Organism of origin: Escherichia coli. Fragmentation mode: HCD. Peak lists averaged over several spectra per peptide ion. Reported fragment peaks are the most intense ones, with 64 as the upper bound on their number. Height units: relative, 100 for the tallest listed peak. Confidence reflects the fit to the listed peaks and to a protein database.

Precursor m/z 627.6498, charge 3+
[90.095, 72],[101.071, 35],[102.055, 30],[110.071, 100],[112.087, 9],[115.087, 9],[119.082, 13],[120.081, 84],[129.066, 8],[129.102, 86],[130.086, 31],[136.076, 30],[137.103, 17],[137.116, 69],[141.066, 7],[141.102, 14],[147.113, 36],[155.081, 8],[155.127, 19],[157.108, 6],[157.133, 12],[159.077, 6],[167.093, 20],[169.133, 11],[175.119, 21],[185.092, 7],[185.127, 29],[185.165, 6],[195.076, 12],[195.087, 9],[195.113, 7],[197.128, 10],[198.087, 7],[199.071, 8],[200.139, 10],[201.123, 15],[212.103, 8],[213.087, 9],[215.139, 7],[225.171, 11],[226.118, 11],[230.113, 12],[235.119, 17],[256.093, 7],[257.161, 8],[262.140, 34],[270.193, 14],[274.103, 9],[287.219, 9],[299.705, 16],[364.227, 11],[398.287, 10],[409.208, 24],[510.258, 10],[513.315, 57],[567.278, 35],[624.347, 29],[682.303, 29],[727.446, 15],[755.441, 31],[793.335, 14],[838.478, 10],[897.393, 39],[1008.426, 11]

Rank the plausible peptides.
RLKDLETQSQDGTFDK (prob. 0.99)

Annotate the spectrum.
{"147.113": "y1 +K", "262.140": "y2 +D", "409.208": "y3 +F", "510.258": "y4 +T", "567.278": "y5 +G", "682.303": "y6 +D", "897.393": "y8 +SQ", "270.193": "b2 +RL", "398.287": "b3 +K", "513.315": "b4 +D", "257.161": "b4^2", "755.441": "b6 +LE", "129.102": "y1-H2O", "130.086": "y1-NH3", "793.335": "y7-NH3", "1008.426": "y9-NH3", "838.478": "b7-H2O", "727.446": "a6", "256.093": "internal-DGT-H2O", "274.103": "internal-DGT", "101.071": "imm. Q", "102.055": "imm. E", "112.087": "imm. R-NH3", "120.081": "imm. F"}

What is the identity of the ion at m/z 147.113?
Peak m/z 147.113 -> y1: the last residue (K), charge 1+.

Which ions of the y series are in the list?
y1, y2, y3, y4, y5, y6 and y8.

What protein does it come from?
Small ribosomal subunit protein uS2 (rpsB, P0A7V0), residues 113 to 128.